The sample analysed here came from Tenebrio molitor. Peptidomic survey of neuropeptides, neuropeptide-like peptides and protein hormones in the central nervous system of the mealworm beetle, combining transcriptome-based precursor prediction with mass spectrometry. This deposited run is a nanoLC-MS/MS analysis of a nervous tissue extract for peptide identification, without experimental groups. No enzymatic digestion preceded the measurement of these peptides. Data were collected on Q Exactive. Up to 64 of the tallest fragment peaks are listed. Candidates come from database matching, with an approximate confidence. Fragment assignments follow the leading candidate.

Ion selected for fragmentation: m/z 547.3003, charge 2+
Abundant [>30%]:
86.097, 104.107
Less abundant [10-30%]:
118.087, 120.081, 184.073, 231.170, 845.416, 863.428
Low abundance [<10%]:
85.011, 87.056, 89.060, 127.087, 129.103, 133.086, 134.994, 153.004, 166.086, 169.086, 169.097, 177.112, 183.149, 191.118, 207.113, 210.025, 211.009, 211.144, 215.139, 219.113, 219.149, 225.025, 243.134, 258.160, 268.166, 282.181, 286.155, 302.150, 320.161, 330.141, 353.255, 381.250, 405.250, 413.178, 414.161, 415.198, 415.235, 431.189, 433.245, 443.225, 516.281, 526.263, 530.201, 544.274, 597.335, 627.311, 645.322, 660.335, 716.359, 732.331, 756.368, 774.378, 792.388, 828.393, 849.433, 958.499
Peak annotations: 86.097 is Imm-L/I, 87.056 is Imm-N, 118.087 is y1, 120.081 is Imm-F, 191.118 is a2, 215.139 is internal TI, 219.113 is b2, 231.170 is y2, 302.150 is b3-H2O, 320.161 is b3, 330.141 is internal GSNA, 405.250 is a4, 415.235 is b4-H2O, 433.245 is b4, 516.281 is b5-H2O, 660.335 is b7-H2O, 774.378 is b8-H2O, 792.388 is b8, 845.416 is b9-H2O, 863.428 is b9, 958.499 is b10-H2O
Proposed sequence: FATITGSNALV [almost certain]
Modified residues: none
Chemical formula: C49H80N12O16
Calculated mass: 1092.5815 Da
Precursor mass error: +4.1 ppm
Intensity explained: 56%
Cleavages seen: 6 of 10
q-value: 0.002
Order not fixed by the main ion series: F1-A2, T5-N8